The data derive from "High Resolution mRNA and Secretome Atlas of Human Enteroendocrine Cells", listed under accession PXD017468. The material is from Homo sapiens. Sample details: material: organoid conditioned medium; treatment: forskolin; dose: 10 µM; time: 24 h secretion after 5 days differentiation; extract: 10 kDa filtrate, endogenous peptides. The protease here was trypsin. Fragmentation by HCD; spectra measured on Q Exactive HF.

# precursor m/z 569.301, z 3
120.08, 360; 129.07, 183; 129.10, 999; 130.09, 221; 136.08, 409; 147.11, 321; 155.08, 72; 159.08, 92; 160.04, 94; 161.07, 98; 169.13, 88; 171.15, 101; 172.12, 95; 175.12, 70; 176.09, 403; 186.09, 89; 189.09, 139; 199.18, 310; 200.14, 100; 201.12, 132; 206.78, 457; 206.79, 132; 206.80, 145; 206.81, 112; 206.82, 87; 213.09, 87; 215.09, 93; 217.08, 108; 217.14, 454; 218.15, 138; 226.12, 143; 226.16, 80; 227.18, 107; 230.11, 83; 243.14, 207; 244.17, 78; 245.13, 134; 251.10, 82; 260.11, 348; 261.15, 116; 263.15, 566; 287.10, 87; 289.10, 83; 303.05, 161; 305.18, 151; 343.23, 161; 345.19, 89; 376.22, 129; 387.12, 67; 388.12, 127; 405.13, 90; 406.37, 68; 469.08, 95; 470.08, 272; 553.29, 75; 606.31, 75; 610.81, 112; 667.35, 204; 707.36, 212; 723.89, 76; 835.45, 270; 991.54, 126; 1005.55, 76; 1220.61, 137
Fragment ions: 147.11 y(1) | 218.15 y(2) | 305.18 y(3) | 376.22 y(4) | 606.31 y(6) | 707.36 y(7) | 835.45 y(8) | 991.54 y(10) | 553.29 y(11)(2+) | 1220.61 y(12) | 610.81 y(12)(2+) | 667.35 y(13)(2+) | 723.89 y(14)(2+) | 129.07 b(2) | 260.11 b(3) | 129.10 y(1)-18 | 130.09 y(1)-17 | 200.14 y(2)-18 | 201.12 y(2)-17 | 230.11 int(ASA) | 287.10 int(DNG)
Ranked matches:
1) AGMIIDNGVKTTEASAK (confidence 99%)
Modifications: none
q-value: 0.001
From protein: Cell migration-inducing and hyaluronan-binding protein (CEMIP, Q8WUJ3)
Position in protein: 735-751